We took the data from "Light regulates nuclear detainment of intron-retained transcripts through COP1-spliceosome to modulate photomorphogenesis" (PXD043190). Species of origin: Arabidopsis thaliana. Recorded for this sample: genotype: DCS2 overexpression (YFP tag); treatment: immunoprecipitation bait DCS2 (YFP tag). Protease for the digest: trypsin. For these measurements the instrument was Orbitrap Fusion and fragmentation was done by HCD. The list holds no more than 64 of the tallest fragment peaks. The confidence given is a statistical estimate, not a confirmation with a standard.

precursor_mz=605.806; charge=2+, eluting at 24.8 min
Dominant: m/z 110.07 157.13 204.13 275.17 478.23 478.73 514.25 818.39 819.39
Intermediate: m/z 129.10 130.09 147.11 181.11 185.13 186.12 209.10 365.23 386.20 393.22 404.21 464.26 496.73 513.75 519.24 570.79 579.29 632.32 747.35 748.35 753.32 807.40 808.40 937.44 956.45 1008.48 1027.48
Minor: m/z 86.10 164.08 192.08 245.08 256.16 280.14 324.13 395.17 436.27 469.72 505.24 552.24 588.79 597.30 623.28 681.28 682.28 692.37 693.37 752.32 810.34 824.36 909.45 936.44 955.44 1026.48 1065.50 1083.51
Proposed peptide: ALAHADIDEAGK 0.99
Modifications: none; Calculated mass: 1209.5990 Da; Share of listed intensity explained: 58%; Bonds covered: 10 of 11; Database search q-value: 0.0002; Cleavage: one end was not made by the enzyme; Residues the ladder does not order: A1-L2
Matched peaks: y1 (147.11) | y2 (204.13) | y3 (275.17) | y4 (404.21) | y5 (519.24) | y6 (632.32) | y7 (747.35) | y8 (818.39) | y9 (955.44) | y9²⁺ (478.23) | y10 (1026.48) | y10²⁺ (513.75) | b2 (185.13) | b3 (256.16) | b4 (393.22) | b5 (464.26) | b6 (579.29) | b7 (692.37) | b8 (807.40) | b9 (936.44) | y1-H2O (129.10) | y1-NH3 (130.09) | y2-H2O (186.12) | y4-H2O (386.20) | y9-H2O (937.44) | y10-H2O (1008.48) | a2 (157.13) | a4 (365.23) | a5 (436.27) | internal AH-CO (181.11) | internal AH (209.10) | internal DE (245.08) | internal AHA (280.14) | internal HAD (324.13) | internal AHAD (395.17) | Imm-L/I (86.10) | Imm-H (110.07)